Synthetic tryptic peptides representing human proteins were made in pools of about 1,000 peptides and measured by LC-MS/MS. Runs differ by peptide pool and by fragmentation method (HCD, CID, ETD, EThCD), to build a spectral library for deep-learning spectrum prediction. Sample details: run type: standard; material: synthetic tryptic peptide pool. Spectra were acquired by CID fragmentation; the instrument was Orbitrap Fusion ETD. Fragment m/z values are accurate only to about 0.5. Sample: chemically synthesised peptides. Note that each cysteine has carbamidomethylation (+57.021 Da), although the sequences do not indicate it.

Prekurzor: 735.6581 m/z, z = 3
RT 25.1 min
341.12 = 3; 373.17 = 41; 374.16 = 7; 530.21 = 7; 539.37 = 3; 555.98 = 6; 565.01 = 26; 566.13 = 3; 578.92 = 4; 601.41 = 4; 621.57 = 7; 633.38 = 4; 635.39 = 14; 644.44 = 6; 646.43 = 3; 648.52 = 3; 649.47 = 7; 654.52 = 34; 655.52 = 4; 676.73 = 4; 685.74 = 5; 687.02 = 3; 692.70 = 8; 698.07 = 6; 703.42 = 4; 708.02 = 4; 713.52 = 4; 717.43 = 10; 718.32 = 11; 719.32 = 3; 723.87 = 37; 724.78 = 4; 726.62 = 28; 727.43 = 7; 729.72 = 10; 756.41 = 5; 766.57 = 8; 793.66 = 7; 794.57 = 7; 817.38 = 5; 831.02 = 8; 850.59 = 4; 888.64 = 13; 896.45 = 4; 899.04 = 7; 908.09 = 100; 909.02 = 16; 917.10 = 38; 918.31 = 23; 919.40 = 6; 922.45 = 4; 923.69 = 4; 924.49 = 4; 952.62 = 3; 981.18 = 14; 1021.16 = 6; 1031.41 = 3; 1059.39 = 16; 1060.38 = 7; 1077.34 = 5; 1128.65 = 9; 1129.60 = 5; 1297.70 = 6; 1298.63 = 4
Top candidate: EDGGADEHEHPLTSELDPEK
Estimated confidence: confident, 99%
Also possible: none
PTMs: none
Molecular formula: C91H137N25O39
Precursor error: +0.9 ppm
Measured neutral mass: 2203.952 Da
Specificity: one end was not made by the enzyme
Annotation:
341.12 = 3 [b4-H2O+]; 373.17 = 41 [y3+]; 374.16 = 7 [y3+ M+1]; 530.21 = 7 [unknown]; 539.37 = 3 [b10++]; 555.98 = 6 [unknown]; 565.01 = 26 [y10++]; 566.13 = 3 [unknown]; 578.92 = 4 [unknown]; 601.41 = 4 [y5+]; 621.57 = 7 [unknown]; 633.38 = 4 [y11++]; 635.39 = 14 [b12-H2O++ or y17+++]; 644.44 = 6 [b12++]; 646.43 = 3 [unknown]; 648.52 = 3 [unknown]; 649.47 = 7 [unknown]; 654.52 = 34 [y18+++]; 655.52 = 4 [unknown]; 676.73 = 4 [unknown]; 685.74 = 5 [unknown]; 687.02 = 3 [unknown]; 692.70 = 8 [unknown]; 698.07 = 6 [y12++]; 703.42 = 4 [unknown]; 708.02 = 4 [unknown]; 713.52 = 4 [unknown]; 717.43 = 10 [unknown]; 718.32 = 11 [unknown]; 719.32 = 3 [unknown]; 723.87 = 37 [unknown]; 724.78 = 4 [unknown]; 726.62 = 28 [unknown]; 727.43 = 7 [unknown]; 729.72 = 10 [unknown]; 756.41 = 5 [unknown]; 766.57 = 8 [y13++]; 793.66 = 7 [unknown]; 794.57 = 7 [unknown]; 817.38 = 5 [y7+]; 831.02 = 8 [y14++]; 850.59 = 4 [unknown]; 888.64 = 13 [y15++]; 896.45 = 4 [unknown]; 899.04 = 7 [unknown]; 908.09 = 100 [b17-H2O++]; 909.02 = 16 [unknown]; 917.10 = 38 [b17++]; 918.31 = 23 [unknown]; 919.40 = 6 [unknown]; 922.45 = 4 [unknown]; 923.69 = 4 [unknown]; 924.49 = 4 [unknown]; 952.62 = 3 [y17++]; 981.18 = 14 [y18++]; 1021.16 = 6 [unknown]; 1031.41 = 3 [y9+]; 1059.39 = 16 [b10-H2O+]; 1060.38 = 7 [b10-H2O+ M+1]; 1077.34 = 5 [b10+]; 1128.65 = 9 [y10+]; 1129.60 = 5 [y10+ M+1]; 1297.70 = 6 [unknown]; 1298.63 = 4 [unknown]